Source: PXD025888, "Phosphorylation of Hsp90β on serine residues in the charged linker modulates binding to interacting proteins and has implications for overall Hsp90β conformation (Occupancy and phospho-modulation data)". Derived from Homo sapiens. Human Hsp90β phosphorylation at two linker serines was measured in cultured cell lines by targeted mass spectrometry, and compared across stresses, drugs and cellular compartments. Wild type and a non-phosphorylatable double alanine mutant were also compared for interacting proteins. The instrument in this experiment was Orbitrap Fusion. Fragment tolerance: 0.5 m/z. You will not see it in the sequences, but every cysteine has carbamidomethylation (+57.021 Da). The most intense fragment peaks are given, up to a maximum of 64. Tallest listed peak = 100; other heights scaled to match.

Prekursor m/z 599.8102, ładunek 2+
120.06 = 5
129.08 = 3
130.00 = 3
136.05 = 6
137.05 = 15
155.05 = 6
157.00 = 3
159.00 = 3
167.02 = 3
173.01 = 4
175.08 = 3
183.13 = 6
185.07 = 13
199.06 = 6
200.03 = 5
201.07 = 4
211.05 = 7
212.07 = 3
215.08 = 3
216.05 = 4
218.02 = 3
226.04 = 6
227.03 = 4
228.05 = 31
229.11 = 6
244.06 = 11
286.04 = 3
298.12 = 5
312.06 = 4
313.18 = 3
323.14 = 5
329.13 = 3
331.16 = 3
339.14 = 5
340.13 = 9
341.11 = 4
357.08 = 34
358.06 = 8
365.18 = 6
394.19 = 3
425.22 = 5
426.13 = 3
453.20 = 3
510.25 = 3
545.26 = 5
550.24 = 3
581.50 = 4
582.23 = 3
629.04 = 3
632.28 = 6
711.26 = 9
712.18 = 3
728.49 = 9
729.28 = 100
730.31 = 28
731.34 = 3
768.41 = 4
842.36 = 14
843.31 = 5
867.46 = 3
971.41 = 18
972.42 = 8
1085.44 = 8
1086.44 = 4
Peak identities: 729.28 (y6) | 357.08 (b3) | 228.05 (b2) | 730.31 (y6 M+1) | 971.41 (y8) | 842.36 (y7) | 185.07 (y1) | 340.13 (b3-NH3) | 711.26 (y6-H2O) | 972.42 (y8 M+1) | 1085.44 (y9) | 358.06 (b3 M+1) | 211.05 (b2-NH3) | 365.18 (y6^2) | 632.28 (y5) | 545.26 (y4) | 843.31 (y7 M+1) | 339.14 (b3-H2O) | 1086.44 (y9 M+1) | 453.20 (b4-NH3) | 550.24 (b5-NH3) | 167.02 (y1-H2O) | 329.13 (a3)
Call: INELPSTMQR(+10)
Confidence in the match: near certain
Alternative assignments: -
PTMs: a heavy SILAC label on R10
Monoisotopic mass: 1197.6051 Da
Error: +0.6 ppm
From protein: Protein numb homolog (NUMB, P49757)
Position in protein: 298-307
Protein's organism: Homo sapiens